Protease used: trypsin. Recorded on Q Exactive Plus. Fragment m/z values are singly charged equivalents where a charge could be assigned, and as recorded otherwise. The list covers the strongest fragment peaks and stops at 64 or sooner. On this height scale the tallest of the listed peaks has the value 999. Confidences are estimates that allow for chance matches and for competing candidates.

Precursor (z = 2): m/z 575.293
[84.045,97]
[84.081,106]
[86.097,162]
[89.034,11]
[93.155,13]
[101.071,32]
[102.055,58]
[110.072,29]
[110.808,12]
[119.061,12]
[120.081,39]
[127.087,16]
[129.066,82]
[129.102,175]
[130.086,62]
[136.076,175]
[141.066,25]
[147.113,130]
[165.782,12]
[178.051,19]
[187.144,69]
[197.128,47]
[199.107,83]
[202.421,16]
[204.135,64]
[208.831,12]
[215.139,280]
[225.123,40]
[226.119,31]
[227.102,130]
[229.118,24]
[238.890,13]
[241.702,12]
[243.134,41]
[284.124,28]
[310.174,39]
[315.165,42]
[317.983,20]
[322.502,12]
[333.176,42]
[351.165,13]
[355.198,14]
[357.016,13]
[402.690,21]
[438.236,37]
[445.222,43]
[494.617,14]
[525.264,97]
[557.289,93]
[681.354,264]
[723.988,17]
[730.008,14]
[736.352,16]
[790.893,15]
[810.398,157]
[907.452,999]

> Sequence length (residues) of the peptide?
Number of residues: 11.

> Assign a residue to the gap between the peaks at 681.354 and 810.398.
The gap is 129.044, which matches glutamate (E), residue mass 129.043.

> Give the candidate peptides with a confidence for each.
ELPEGVSGAYK (near certain)

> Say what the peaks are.
ion	m/z
y9	907.452
a2	215.139
y7	681.354
y1-H2O	129.102
Y immonium	136.076
L/I immonium	86.097
y8	810.398
int(PE)	227.102
y1	147.113
K-NH3 immonium	84.081
y5	525.264
E-H2O immonium	84.045
int(PE-CO)	199.107
int(GA)	129.066
y1-NH3	130.086
a1	102.055
y9-H2O²⁺	445.222
int(VSGA)	315.165
b2	243.134
b2-H2O	225.123
y2	310.174
y4	438.236
int(GA-CO)	101.071
int(PEG)	284.124

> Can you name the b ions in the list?
b2.

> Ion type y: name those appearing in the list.
y1, y2, y4, y5, y7, y8 and y9.

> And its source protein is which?
GlcNAc-PI de-N-acetylase (SAMN05444388_11021, A0A1M5SIW9), residues 812 to 822.